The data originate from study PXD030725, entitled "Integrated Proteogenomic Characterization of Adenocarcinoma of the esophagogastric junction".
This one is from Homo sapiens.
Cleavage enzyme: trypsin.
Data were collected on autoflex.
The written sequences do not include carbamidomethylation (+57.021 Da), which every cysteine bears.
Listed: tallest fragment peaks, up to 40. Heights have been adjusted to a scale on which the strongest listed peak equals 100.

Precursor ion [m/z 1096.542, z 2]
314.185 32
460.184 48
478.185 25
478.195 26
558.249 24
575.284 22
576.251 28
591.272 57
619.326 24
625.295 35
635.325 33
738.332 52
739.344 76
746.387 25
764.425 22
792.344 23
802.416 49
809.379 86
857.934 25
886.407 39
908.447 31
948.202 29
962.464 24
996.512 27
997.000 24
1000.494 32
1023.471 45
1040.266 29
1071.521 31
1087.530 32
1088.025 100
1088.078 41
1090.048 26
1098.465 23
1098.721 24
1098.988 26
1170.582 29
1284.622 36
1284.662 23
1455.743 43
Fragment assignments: y(5)+ 625.30, y(6)+ 739.34, y(7)+ 886.41, y(11)+ 1284.62, y(15)++ 857.93, y(17)++ 996.51, b(4)+ 478.20, b(5)+ 591.27, b(6)+ 738.33, b(7)+ 809.38, b(8)+ 908.45, b(9)+ 1023.47, b(4)-H2O+ 460.18, b(7)-NH3+ 792.34, precursor-H2O++ 1087.53, precursor-NH3++ 1088.03
Best match: EAYNLFAVN[+0.9840]GILFNHESPR
Estimated confidence: about even
Close rivals: n/a